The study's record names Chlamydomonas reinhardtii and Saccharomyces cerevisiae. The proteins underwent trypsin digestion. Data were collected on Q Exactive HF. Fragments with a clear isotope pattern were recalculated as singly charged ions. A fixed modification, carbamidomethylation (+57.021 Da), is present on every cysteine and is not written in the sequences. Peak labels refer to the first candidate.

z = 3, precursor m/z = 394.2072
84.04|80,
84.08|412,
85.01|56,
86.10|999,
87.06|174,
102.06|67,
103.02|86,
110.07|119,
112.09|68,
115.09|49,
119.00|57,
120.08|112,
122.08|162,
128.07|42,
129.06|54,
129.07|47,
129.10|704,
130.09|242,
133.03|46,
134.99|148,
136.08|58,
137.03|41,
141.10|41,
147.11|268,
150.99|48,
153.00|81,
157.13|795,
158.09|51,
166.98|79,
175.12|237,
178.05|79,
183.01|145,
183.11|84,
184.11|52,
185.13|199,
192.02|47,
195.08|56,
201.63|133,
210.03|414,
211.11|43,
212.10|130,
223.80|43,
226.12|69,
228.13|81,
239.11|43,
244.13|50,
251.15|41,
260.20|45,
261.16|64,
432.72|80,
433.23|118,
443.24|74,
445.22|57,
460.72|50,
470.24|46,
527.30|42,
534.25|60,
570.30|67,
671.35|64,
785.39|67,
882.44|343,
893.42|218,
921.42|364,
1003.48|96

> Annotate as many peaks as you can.
y1 +K = 147.11, y2 +N = 261.16, y5 +HTA = 570.30, y6 +T = 671.35, y7 +N = 785.39, y8 +P = 882.44, b2 +AL = 185.13, y1-H2O = 129.10, y1-NH3 = 130.09, y2-NH3 = 244.13, y8-H2O++ = 432.72, a2 = 157.13, imm K-NH3 = 84.08, imm L/I = 86.10, imm N = 87.06, imm H = 110.07

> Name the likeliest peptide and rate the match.
ALNPNTHTANK [0.99]

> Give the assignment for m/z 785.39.
The peak at m/z 785.39 is assigned to y7, which represents the last 7 residues (NTHTANK), charge 1+.

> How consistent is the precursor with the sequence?
The m/z calculates to 394.2072, so the error is +0.1 ppm.

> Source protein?
ADP-ribosylation factor guanine nucleotide-exchange factor SEC7 (SEC7, P11075, Saccharomyces cerevisiae), residues 754 to 764.

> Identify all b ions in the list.
b2.